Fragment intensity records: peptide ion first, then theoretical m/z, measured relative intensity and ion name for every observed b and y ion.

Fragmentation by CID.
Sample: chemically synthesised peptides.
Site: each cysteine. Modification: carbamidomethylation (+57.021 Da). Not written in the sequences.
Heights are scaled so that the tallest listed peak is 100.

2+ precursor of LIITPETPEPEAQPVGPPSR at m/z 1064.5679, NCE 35
441.307 8 b4
456.257 6 y4
513.278 10 y5
667.403 4 b6
680.846 4 y13(2+)
709.399 38 y7
731.370 4 y14(2+)
768.450 14 b7
837.458 5 y8
844.418 100 y16(2+)
894.942 57 y17(2+)
908.495 4 y9
951.484 14 y18(2+)
994.546 13 b9
1008.026 1 y19(2+)
1134.590 23 y11
1220.641 2 b11
1263.633 2 y12
1291.678 2 b12
1360.686 63 y13
1419.737 23 b13
1461.733 12 y14
1590.776 2 y15
1615.858 9 b15
1672.879 5 b16
1687.829 39 y16
1788.876 4 y17
1954.017 1 b19

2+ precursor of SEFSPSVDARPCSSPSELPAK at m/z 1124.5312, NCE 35
315.203 4 y3
428.287 12 y4
451.182 2 b4
700.354 16 y13(2+)
734.336 3 b7
741.414 8 y7
757.867 3 y14(2+)
807.401 2 y15(2+)
828.446 5 y8
846.370 1 b16(2+)
849.362 15 b8
850.917 5 y16(2+)
899.444 39 y17(2+)
910.891 4 b17(2+)
915.478 3 y9
920.400 2 b9
942.960 15 y18(2+)
967.433 5 b18(2+)
1015.960 1 b19(2+)
1016.494 42 y19(2+)
1051.478 2 b20(2+)
1075.509 2 y10
1076.501 21 b10
1081.015 11 y20(2+)
1172.562 20 y11
1173.553 9 b11
1328.663 7 y12
1333.584 3 b12
1399.700 100 y13
1420.616 4 b13
1507.648 13 b14
1514.727 12 y14
1604.701 2 b15
1613.795 2 y15
1691.733 4 b16
1700.827 2 y16
1797.880 7 y17
1820.776 30 b17
1933.860 66 b18

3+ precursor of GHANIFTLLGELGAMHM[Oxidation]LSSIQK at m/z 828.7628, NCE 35
266.125 2 b3
275.171 1 y2
380.168 2 b4
475.287 6 y4
480.253 4 y8(2+)
493.252 11 b5
562.320 6 y5
577.304 2 b11(2+)
581.291 2 y10(2+)
609.802 4 y11(2+)
640.320 7 b6
662.356 2 b13(2+)
666.344 7 y12(2+)
675.404 5 y6
730.865 4 y13(2+)
741.368 6 b7
759.376 15 y14(2+)
763.395 2 b15(2+)
815.918 9 y15(2+)
822.439 2 y7
854.452 6 b8
872.460 5 y16(2+)
905.442 5 b17(2+)
922.984 17 y17(2+)
959.498 10 y8
961.984 6 b18(2+)
967.536 9 b9
996.518 70 y18(2+)
1005.500 5 b19(2+)
1024.557 2 b10
1049.016 4 b20(2+)
1053.060 17 y19(2+)
1090.538 6 y9
1105.558 6 b21(2+)
1110.082 43 y20(2+)
1145.600 100 y21(2+)
1153.600 5 b11
1161.575 4 y10
1169.588 10 b22(2+)
1214.130 1 y22(2+)
1218.597 7 y11
1266.684 4 b12
1323.706 1 b13
1331.681 2 y12
1517.745 2 y14